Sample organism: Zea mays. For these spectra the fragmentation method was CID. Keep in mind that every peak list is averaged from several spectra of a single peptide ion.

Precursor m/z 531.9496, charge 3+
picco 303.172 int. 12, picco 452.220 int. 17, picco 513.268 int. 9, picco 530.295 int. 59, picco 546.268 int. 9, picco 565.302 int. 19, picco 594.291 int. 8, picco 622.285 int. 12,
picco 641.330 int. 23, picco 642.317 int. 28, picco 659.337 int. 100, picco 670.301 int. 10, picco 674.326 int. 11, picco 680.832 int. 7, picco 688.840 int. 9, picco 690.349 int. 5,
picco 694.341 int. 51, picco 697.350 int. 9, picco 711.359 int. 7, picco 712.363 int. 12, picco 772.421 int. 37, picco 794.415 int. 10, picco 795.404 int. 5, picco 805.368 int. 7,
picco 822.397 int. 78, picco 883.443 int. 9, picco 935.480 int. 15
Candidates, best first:
  SINHIEQIENLQR 0.99
Matched intensity: 83% | Order not fixed by the main ion series: S1-I2, N3-H4, N10-L11, Q12-R13
Ion assignments:
303.17,y2
452.22,b4
513.27,y4-NH3
530.30,y4
565.30,b5
641.33,y5-H2O
642.32,y5-NH3
659.34,y5
688.84,y11-NH3++
694.34,b6
697.35,y11++
772.42,y6
805.37,b7-NH3
822.40,b7
883.44,y7-NH3
935.48,b8